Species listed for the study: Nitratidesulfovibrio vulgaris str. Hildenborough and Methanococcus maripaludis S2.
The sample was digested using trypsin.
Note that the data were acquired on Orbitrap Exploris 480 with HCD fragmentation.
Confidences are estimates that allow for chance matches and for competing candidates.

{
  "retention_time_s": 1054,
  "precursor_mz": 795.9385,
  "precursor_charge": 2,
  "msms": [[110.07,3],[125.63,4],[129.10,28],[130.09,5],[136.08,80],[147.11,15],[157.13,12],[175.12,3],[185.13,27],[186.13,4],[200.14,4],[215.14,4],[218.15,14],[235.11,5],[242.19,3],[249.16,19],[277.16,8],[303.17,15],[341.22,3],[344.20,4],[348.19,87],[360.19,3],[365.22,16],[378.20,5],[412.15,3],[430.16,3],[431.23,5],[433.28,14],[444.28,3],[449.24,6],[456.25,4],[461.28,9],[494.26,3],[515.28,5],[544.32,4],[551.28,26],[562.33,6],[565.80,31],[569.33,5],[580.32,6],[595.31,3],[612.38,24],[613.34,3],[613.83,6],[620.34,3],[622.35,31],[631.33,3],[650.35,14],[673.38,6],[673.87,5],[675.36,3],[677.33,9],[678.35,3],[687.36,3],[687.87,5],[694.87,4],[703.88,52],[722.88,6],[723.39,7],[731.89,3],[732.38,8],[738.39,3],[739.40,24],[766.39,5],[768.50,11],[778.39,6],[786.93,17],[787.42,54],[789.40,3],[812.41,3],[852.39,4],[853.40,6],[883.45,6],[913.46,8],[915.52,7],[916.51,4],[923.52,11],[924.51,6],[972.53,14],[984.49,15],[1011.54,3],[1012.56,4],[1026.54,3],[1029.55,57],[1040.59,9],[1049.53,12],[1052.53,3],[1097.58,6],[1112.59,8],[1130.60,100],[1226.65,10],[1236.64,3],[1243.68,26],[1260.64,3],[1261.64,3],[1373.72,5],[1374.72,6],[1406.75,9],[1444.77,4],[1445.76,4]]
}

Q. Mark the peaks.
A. 147.11 y1, 218.15 y2, 365.22 y3, 494.26 y4, 551.28 y5, 650.35 y6, 787.42 y7, 972.53 y9, 1029.55 y10, 515.28 y10++, 1130.60 y11, 565.80 y11++, 1243.68 y12, 622.35 y12++, 1406.75 y13, 703.88 y13++, 739.40 y14++, 185.13 b2, 348.19 b3, 461.28 b4, 562.33 b5, 1040.59 b10, 1226.65 b12, 613.83 b12++, 1373.72 b13, 687.36 b13++, 1444.77 b14, 722.88 b14++, 129.10 y1-H2O, 130.09 y1-NH3, 200.14 y2-H2O, 1011.54 y10-H2O, 1112.59 y11-H2O, 613.34 y12-H2O++, 694.87 y13-H2O++, 544.32 b5-H2O, 923.52 b9-H2O, 157.13 a2, 433.28 a4, 786.93 prec-H2O++, 186.13 internal GK, 215.14 internal IT, 235.11 internal AY, 249.16 internal YI-CO, 277.16 internal YI, 344.20 internal TGGK, 360.19 internal YIT-H2O, 378.20 internal YIT, 449.24 internal AYIT, 110.07 imm H, 136.08 imm Y, 687.87 b13++ isotope, 723.39 b14++ isotope, 1374.72 b13 isotope, 1445.76 b14 isotope

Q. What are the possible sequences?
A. LAYITGGKHVGEFAK (99%)

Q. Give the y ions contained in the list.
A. y1, y2, y3, y4, y5, y6, y7, y9, y10, y11, y12, y13 and y14.

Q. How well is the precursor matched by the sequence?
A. The theoretical m/z is 795.9356, which gives an error of +3.7 ppm.

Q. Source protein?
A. Small ribosomal subunit protein eS4 (rps4e, P62428, Methanococcus maripaludis), residues 187 to 201.